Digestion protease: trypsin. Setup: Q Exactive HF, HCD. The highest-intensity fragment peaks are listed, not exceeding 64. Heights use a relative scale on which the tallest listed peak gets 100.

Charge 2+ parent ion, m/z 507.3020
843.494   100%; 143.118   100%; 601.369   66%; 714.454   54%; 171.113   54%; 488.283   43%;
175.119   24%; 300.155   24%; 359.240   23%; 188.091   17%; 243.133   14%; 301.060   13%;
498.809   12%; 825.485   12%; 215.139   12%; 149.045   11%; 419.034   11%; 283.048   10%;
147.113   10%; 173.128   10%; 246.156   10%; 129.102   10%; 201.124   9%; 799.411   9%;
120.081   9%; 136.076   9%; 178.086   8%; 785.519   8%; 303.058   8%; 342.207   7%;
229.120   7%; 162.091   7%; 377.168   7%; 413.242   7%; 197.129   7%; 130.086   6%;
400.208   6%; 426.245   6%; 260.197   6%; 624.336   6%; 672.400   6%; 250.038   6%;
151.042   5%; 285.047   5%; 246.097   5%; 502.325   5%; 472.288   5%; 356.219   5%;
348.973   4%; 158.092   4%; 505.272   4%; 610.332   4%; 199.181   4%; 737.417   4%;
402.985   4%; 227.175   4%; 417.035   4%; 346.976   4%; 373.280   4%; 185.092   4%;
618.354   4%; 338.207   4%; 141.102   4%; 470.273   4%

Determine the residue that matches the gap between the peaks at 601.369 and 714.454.
The separation is 113.085, consistent with leucine or isoleucine (L/I) at residue mass 113.084.

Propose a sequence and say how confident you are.
AVELLELAR, 99%

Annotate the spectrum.
a2 at 143.118, y1-NH3 at 158.092, b2 at 171.113, y1 at 175.119, internal LL-CO at 199.181, internal VE-CO at 201.124, internal EL-CO at 215.139, internal LL at 227.175, internal VE at 229.120, internal EL at 243.133, y2 at 246.156, b3 at 300.155, internal ELL-H2O at 338.207, internal ELL at 356.219, y3 at 359.240, b4 at 413.242, y4-H2O at 470.273, y4 at 488.283, y5 at 601.369, y6 at 714.454, y7-H2O at 825.485, y7 at 843.494

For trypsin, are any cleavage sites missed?
It has none.

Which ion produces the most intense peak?
At m/z 843.494 the ion is y7, which denotes the last 7 residues (ELLELAR), charge 1+.

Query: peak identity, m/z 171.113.
The identity of the m/z 171.113 peak is b2: the first 2 residues (AV), charge 1+.

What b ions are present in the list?
b2, b3 and b4.